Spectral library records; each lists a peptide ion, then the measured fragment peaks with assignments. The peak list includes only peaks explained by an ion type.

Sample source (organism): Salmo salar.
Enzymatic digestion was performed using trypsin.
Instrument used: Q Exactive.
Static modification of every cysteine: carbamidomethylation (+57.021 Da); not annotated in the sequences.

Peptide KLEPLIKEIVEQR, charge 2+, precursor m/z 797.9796
(175.119,1189) (y1); (242.186,1055) (b2); (303.177,3521) (y2); (324.229,716) (internal-PLI);
(353.218,2329) (b3-H2O); (371.229,2314) (b3); (432.222,575) (y3); (507.800,710) (y8(2+));
(531.288,1216) (y4); (563.358,307) (b5-H2O); (581.366,760) (b5); (612.867,3943) (y10(2+));
(644.370,1915) (y5); (668.384,1979) (y11-H2O(2+)); (677.392,690) (y11(2+)); (694.453,941) (b6);
(755.403,673) (y6-H2O); (773.415,3367) (y6); (901.510,5317) (y7); (1014.592,2610) (y8);
(1127.679,951) (y9); (1207.702,616) (y10-NH3); (1224.732,10000) (y10); (1292.787,532) (b11);
(1353.767,1498) (y11); (1466.845,669) (y12)
Assignment confidence: 99%